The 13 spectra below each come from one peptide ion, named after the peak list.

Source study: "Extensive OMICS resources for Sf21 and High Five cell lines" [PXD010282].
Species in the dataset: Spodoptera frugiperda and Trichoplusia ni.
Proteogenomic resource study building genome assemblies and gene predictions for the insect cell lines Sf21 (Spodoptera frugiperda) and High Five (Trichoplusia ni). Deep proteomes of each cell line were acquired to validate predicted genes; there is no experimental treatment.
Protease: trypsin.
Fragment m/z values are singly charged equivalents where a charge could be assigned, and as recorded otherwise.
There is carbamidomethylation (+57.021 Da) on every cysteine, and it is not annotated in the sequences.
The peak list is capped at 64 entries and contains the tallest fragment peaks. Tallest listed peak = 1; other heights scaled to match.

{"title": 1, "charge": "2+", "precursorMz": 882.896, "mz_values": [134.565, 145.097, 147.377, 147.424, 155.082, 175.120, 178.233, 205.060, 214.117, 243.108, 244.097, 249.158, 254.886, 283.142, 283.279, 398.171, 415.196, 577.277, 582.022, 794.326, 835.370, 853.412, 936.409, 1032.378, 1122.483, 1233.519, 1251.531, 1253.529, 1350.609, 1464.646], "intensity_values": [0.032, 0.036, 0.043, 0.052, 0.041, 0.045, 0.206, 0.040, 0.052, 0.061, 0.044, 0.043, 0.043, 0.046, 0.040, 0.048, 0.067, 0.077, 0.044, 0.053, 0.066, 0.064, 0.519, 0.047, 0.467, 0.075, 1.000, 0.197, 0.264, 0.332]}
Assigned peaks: 175.120 = y1 +R | 577.277 = y4 +CEL | 835.370 = y6 +EE | 936.409 = y7 +T | 1122.483 = y8 +W | 1251.531 = y9 +E | 1350.609 = y10 +V | 1464.646 = y11 +N | 415.196 = b4 | 1233.519 = y9-H2O | 155.082 = b2-H2O | 283.142 = b3-H2O | 398.171 = b4-NH3 | 145.097 = a2 | 214.117 = int NV | 243.108 = int QN
Likeliest peptide: ATQNVEWTEECELR
Reliability: 99%
Calculated monoisotopic mass: 1763.7785 Da
Cleavages seen: 8 of 13
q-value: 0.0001
From protein: Rab11 family-interacting protein 2-like (LOC113496612, A0A7E5VTP8)
Protein positions: 47-60
Species: Trichoplusia ni

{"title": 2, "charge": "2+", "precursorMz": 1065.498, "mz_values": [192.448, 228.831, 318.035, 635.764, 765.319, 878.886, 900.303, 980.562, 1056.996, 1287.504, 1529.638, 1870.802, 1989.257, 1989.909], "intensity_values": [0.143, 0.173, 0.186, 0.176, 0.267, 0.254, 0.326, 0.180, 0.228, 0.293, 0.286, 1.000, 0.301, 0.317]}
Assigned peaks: 980.562 = y8 | 900.303 = b7 | 1287.504 = b10 +HLH | 1529.638 = b12 +LE | 765.319 = b12²⁺ | 878.886 = b14²⁺ +VQ | 1870.802 = b15 +N | 1056.996 = p-NH3²⁺
Likeliest peptide: [-17.0265]-QYEDEHDHLHLEVQNIK
Reliability: 90%
Calculated monoisotopic mass: 2128.9814 Da
Cleavages seen: 6 of 16
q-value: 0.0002
From protein: Laminin subunit gamma-1 (LOC113499965, A0A7E5W6Z5)
Protein positions: 1593-1609
Species: Trichoplusia ni

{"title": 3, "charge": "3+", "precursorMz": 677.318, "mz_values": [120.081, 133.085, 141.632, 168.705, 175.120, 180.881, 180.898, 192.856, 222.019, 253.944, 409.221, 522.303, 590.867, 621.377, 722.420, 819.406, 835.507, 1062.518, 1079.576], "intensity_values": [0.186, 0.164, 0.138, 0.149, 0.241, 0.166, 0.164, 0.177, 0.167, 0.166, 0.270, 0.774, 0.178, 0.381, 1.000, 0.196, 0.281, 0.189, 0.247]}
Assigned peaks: 175.120 = y1 +R | 409.221 = y3 +SF | 522.303 = y4 +L | 621.377 = y5 +V | 722.420 = y6 +T | 835.507 = y7 +L | 1079.576 = y9 +ED | 120.081 = imm. F
Likeliest peptide: [+42.0106]-TENSGTTAM[+15.9949]EDLTVLSFR
Reliability: 90%
Calculated monoisotopic mass: 2028.9310 Da
Cleavages seen: 7 of 17
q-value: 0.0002
From protein: Uncharacterized protein LOC113492256 (LOC113492256, A0A7E5VB19)
Protein positions: 2-19
Species: Trichoplusia ni

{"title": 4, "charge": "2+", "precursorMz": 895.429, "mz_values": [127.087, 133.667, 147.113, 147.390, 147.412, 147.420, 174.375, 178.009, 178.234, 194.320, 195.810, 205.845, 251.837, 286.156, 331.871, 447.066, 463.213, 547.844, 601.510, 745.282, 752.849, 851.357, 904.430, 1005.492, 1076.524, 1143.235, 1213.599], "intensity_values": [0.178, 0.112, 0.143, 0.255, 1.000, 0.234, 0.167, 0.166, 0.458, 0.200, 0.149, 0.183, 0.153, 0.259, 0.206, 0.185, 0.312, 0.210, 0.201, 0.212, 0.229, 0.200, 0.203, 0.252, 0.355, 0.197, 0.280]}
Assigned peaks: 147.113 = y1 +K | 463.213 = y4 +SND | 904.430 = y8 | 1005.492 = y9 +T | 1076.524 = y10 +A | 1213.599 = y11 +H | 752.849 = y14²⁺ +AGY | 286.156 = b2 +VW
Likeliest peptide: VWAGYHATVVQDSNDK
Reliability: 90%
Calculated monoisotopic mass: 1788.8431 Da
Cleavages seen: 7 of 15
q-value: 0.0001
From protein: Regulator of chromosome condensation-like (LOC113505125, A0A7E5WT37)
Protein positions: 251-266
Species: Trichoplusia ni

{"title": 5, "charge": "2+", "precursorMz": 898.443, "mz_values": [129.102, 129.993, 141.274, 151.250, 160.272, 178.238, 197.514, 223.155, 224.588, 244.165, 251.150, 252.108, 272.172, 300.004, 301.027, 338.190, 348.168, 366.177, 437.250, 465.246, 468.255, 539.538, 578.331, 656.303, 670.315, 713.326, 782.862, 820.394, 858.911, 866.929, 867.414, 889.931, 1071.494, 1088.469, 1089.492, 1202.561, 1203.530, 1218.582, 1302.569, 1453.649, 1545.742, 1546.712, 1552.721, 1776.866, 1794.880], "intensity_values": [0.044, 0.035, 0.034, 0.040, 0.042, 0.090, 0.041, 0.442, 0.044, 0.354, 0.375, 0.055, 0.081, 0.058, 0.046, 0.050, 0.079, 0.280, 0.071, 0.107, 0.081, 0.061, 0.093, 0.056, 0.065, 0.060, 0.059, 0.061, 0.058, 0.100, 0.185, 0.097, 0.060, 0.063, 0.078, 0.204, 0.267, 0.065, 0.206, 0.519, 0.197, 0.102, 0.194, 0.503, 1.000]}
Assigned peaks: 244.165 = y2 +PK | 1545.742 = y13 | 251.150 = b2 +HL | 366.177 = b3 +D | 465.246 = b4 +V | 578.331 = b5 +I | 1071.494 = b9 | 1202.561 = b10 +M | 670.315 = b11²⁺ +H | 1453.649 = b12 +N | 1552.721 = b13 +V | 129.102 = y1-H2O | 348.168 = b3-H2O | 223.155 = a2 | 437.250 = a4 | 889.931 = p-NH3²⁺ | 252.108 = int HN
Likeliest peptide: HLDVINESYMHNVPK
Reliability: 99%
Calculated monoisotopic mass: 1794.8723 Da
Cleavages seen: 9 of 14
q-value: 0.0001
From protein: BolA-like protein DDB_G0274169 (LOC113500454, A0A7E5W9B6)
Protein positions: 39-53
Species: Trichoplusia ni

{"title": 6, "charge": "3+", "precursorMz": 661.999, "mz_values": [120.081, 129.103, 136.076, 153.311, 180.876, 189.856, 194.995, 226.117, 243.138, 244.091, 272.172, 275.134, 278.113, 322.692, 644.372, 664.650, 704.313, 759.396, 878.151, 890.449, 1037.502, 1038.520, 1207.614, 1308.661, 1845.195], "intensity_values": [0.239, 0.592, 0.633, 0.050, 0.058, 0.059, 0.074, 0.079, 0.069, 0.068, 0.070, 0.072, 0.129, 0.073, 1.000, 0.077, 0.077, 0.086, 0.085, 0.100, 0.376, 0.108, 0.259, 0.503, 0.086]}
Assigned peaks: 644.372 = y6 | 322.692 = y6²⁺ | 759.396 = y7 +D | 890.449 = y8 +M | 1037.502 = y9 +F | 1207.614 = y11 +GL | 1308.661 = y12 +T | 129.103 = a2 | 226.117 = int PQ | 244.091 = int NE | 278.113 = int YN | 120.081 = imm. F | 136.076 = imm. Y
Likeliest peptide: GVYNEITGLFMDPQSGKK
Reliability: 90%
Calculated monoisotopic mass: 1982.9772 Da
Cleavages seen: 6 of 17
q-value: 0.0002

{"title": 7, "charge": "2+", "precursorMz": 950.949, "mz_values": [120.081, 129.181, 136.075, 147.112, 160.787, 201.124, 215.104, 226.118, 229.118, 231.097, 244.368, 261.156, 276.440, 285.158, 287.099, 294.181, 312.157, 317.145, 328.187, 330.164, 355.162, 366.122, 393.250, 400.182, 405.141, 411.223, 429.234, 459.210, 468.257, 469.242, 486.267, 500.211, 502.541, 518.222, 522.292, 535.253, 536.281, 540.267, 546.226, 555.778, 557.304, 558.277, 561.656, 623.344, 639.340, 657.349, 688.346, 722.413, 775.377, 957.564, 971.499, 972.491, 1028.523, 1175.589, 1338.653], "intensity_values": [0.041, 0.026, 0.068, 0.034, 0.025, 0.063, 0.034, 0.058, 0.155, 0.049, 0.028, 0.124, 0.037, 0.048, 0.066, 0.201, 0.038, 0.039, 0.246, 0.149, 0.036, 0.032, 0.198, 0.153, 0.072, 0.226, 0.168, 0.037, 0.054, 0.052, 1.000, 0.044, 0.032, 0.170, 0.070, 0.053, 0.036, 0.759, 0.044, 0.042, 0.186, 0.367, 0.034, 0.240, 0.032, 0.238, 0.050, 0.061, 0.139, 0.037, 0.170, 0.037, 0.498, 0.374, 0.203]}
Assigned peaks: 147.112 = y1 +K | 261.156 = y2 +N | 486.267 = y4 +PQ | 557.304 = y5 +A | 688.346 = y6 +M | 775.377 = y7 +S | 971.499 = y9 +PV | 1028.523 = y10 +G | 1175.589 = y11 +F | 1338.653 = y12 +Y | 285.158 = b3 +LGN | 400.182 = b4 +D | 468.257 = y4-H2O | 469.242 = y4-NH3 | 226.118 = int PQ | 287.099 = int GND | 120.081 = imm. F | 136.075 = imm. Y
Likeliest peptide: LGNDYYFGPVSMAPQNK
Reliability: 99%
Calculated monoisotopic mass: 1899.8825 Da
Cleavages seen: 12 of 16
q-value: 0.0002
From protein: Protein immune deficiency (LOC113501882, A0A7E5WE55)
Protein positions: 116-132
Species: Trichoplusia ni

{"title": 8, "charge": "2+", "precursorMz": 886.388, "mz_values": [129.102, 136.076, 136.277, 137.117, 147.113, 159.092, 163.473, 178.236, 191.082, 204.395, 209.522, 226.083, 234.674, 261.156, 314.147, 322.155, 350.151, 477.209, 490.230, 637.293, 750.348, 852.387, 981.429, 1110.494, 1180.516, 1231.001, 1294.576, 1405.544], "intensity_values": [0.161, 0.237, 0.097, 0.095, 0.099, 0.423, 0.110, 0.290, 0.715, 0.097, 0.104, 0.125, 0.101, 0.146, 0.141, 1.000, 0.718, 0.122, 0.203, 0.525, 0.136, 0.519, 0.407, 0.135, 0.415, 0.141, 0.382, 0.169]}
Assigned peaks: 147.113 = y1 +K | 261.156 = y2 +N | 490.230 = y4 +ND | 637.293 = y5 +F | 852.387 = y7 +SQ | 981.429 = y8 +E | 1180.516 = y10 +AQ | 1294.576 = y11 +N | 350.151 = b2 +YW | 129.102 = y1-H2O | 322.155 = a2 | 314.147 = int QNA | 477.209 = int SQFN | 136.076 = imm. Y | 159.092 = imm. W
Likeliest peptide: YWQNAQESQFNDNK
Reliability: 99%
Calculated monoisotopic mass: 1770.7598 Da
Cleavages seen: 9 of 13
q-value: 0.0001
From protein: Uncharacterized protein LOC113494601 isoform X1 (LOC113494601, A0A7E5VKL8)
Protein positions: 874-887
Species: Trichoplusia ni

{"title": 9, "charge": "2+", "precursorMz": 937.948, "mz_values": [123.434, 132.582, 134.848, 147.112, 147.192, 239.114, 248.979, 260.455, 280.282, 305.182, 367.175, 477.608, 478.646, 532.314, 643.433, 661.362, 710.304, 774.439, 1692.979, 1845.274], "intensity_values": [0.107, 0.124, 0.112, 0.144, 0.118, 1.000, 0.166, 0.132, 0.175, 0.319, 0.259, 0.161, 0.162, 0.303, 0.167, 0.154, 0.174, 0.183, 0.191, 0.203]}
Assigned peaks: 147.112 = y1 +K | 305.182 = y3 +SA | 532.314 = y5 +QV | 661.362 = y6 +E | 774.439 = y7 +L | 239.114 = b2 +TH | 367.175 = b3 +Q
Likeliest peptide: THQNNDVEYLEQVSAK
Reliability: 90%
Calculated monoisotopic mass: 1873.8806 Da
Cleavages seen: 7 of 15
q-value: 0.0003
From protein: Histone deacetylase 6 isoform X1 (LOC113502051, A0A7E5WEV6)
Protein positions: 159-174
Species: Trichoplusia ni

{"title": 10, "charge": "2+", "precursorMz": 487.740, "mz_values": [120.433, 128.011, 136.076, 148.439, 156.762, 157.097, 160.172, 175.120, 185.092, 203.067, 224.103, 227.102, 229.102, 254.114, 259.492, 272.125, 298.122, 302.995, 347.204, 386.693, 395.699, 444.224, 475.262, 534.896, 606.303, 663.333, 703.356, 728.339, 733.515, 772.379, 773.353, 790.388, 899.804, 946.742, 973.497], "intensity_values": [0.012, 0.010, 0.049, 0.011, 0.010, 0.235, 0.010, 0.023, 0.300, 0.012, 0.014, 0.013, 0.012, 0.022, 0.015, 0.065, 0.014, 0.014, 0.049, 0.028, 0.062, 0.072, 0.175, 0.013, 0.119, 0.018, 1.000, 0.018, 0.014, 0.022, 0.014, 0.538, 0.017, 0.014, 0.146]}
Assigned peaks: 175.120 = y1 +R | 347.204 = y3 +TA | 475.262 = y4 +Q | 606.303 = y5 +M | 703.356 = y6 +P | 790.388 = y7 +S | 395.699 = y7²⁺ | 444.224 = y8²⁺ +P | 185.092 = b2 +SP | 272.125 = b3 +S | 772.379 = y7-H2O | 386.693 = y7-H2O²⁺ | 254.114 = b3-H2O | 157.097 = a2 | 229.102 = int PM
Likeliest peptide: SPSPMQTAR
Reliability: 99%
Calculated monoisotopic mass: 973.4651 Da
Cleavages seen: 7 of 8
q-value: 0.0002
From protein: Pre-mRNA-processing factor 40 homolog A isoform X1 (LOC113497376, A0A7E5VX70)
Protein positions: 704-712
Species: Trichoplusia ni

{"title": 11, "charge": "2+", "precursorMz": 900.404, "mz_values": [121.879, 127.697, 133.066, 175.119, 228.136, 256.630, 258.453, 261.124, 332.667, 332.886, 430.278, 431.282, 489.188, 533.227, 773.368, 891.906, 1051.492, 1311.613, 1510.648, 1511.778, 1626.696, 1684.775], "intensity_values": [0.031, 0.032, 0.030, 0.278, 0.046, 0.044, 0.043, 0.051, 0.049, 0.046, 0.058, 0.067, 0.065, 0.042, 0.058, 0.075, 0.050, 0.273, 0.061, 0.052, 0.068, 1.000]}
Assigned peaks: 175.119 = y1 +R | 533.227 = y4 +NED | 1051.492 = y8 | 1311.613 = y10 +PY | 1684.775 = y13 +GCR | 489.188 = b4 | 1510.648 = b12 | 891.906 = p-NH3²⁺
Likeliest peptide: DGCRPYIEIYNEDR
Reliability: 90%
Calculated monoisotopic mass: 1798.7944 Da
Cleavages seen: 6 of 13
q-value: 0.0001

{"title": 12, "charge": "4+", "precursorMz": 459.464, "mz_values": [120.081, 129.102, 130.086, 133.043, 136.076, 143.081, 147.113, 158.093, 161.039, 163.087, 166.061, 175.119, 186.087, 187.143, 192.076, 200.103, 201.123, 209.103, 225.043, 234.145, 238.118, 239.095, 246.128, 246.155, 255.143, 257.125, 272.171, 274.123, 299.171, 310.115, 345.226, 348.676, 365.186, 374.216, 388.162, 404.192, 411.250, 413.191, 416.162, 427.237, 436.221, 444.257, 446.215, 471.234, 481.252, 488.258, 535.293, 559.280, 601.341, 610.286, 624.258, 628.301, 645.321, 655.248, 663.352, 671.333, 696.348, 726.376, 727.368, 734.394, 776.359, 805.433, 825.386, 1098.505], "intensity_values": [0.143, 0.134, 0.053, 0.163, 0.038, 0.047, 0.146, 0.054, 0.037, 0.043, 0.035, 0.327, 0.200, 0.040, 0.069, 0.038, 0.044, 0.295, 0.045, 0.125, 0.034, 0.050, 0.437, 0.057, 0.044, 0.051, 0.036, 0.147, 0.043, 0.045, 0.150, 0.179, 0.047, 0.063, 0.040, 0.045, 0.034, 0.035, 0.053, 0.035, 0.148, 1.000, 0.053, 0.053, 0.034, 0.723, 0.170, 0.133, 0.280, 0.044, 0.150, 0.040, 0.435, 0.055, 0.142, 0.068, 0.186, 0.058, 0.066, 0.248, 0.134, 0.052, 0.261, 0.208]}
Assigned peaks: 175.119 = y1 +R | 246.155 = y2 +A | 444.257 = y4 +PT | 559.280 = y5 +D | 696.348 = y6 +H | 348.676 = y6²⁺ | 825.386 = y7 +E | 413.191 = y7²⁺ | 1098.505 = y9 +CI | 209.103 = b2 +AH | 624.258 = b6 | 158.093 = y1-NH3 | 427.237 = y4-NH3 | 404.192 = y7-H2O²⁺ | 446.215 = b5-H2O | 416.162 = int PGTC | 133.043 = imm. C(cam)
Likeliest peptide: AHPGTCICIEHDPTAR
Reliability: 99%
Calculated monoisotopic mass: 1833.8250 Da
Cleavages seen: 9 of 15
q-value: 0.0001
From protein: THO complex subunit 3 (LOC113494675, A0A7E5VKT1)
Protein positions: 231-246
Species: Trichoplusia ni

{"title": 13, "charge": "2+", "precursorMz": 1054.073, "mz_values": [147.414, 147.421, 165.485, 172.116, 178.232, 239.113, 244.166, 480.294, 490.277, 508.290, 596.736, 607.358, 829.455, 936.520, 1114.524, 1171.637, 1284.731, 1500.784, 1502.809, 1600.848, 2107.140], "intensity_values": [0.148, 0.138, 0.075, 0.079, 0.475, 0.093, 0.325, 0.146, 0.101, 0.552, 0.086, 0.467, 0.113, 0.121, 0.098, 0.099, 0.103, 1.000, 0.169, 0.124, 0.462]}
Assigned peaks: 244.166 = y2 +PK | 829.455 = y7 | 1171.637 = y11 | 1284.731 = y12 +L | 1500.784 = y14 +SE | 508.290 = b5 | 607.358 = b6 +V | 936.520 = b9 +SEL | 490.277 = b5-H2O | 1502.809 = b15-H2O | 480.294 = a5 | 2107.140 = p | 239.113 = int TH
Likeliest peptide: AVVTHVSELATGLELSQQPK
Reliability: 90%
Calculated monoisotopic mass: 2106.1321 Da
Cleavages seen: 6 of 19
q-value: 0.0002
From protein: LOW QUALITY PROTEIN: laminin subunit alpha (LOC113499980, A0A7E5W722)
Protein positions: 2120-2139
Species: Trichoplusia ni